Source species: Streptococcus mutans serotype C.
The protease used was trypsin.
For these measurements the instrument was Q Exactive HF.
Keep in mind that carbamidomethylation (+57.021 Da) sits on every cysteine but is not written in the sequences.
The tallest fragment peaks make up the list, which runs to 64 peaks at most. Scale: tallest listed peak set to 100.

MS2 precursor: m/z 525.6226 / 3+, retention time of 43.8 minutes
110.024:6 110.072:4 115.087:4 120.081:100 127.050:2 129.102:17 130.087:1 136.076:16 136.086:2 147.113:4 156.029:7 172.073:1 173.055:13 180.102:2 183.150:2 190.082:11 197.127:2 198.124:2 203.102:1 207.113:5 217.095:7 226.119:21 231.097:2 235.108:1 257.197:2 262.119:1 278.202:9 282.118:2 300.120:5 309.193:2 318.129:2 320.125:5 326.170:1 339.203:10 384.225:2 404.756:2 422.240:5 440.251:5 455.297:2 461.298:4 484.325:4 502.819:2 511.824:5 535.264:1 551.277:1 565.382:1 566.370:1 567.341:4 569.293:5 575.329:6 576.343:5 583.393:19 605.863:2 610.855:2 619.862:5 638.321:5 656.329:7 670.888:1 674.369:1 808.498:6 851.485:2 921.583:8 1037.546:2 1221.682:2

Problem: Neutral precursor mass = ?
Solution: 1573.846 Da [(m/z − 1.00728) × 3].

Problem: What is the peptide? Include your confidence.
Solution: KKQVVPQLTESFNG
P(correct): 99%
Next best: none in contention

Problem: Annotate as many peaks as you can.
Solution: F immonium at 120.081, internal PQ at 226.119, b5 at 583.393, b2++ at 129.102, y2-NH3 at 173.055, y2 at 190.082, internal PQL at 339.203, b8 at 921.583, internal PQLTES at 656.329, b7 at 808.498, b10++ at 576.343, internal PQLT at 440.251, internal SF-CO at 207.113, y3-NH3 at 320.125, b11++ at 619.862, internal TES-H2O at 300.120, b9++ at 511.824, internal PQLTE at 569.293, b4 at 484.325, b10-H2O++ at 567.341, b8++ at 461.298, b11-H2O++ at 610.855, internal TE at 231.097, internal PQ-CO at 198.124, b7++ at 404.756, b2 at 257.197, b9-H2O++ at 502.819, internal KQVV at 455.297, b11-NH3 at 1221.682, internal TES at 318.129, internal VP at 197.127, internal FN at 262.119, b5-H2O at 565.382, b5-NH3 at 566.370, internal TE-CO at 203.102, internal SF at 235.108, y2-H2O at 172.073

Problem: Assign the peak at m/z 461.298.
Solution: That's b8++ at m/z 461.298, in other words the first 8 residues (KKQVVPQL), charge 2+.

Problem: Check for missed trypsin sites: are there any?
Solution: 2 missed: after K1 and K2.